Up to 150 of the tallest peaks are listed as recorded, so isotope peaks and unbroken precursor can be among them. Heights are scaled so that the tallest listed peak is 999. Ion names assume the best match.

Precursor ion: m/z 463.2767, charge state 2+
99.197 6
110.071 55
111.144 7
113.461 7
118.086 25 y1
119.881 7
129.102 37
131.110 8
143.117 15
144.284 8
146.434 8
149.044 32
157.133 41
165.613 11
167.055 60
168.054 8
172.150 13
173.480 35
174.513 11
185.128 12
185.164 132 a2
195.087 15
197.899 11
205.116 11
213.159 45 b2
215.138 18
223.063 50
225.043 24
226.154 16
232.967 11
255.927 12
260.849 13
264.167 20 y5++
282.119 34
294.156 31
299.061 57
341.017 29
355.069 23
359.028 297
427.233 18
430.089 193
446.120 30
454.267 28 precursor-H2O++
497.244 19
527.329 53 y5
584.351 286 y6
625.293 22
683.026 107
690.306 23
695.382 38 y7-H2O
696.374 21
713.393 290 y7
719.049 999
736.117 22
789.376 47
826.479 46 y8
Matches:
1. VLEGPGRVV: very strong, 99%
Formula: C41H72N12O12
Explained intensity: 28%
Cleavages seen: 5 of 8
Organism: Homo sapiens
Order taken from the database: P5-V8

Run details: Sample species: Homo sapiens. The sample: run type: fraction series; strain: SK-N-MC expressing HLA-A*02:01; material: cells; health: Ewing sarcoma; treatment: untreated; extract: HLA class I peptides (bb7.2 immunoprecipitation); fraction: 4. These peptides were analyzed without prior protease digestion. Analysis was carried out on Orbitrap Fusion.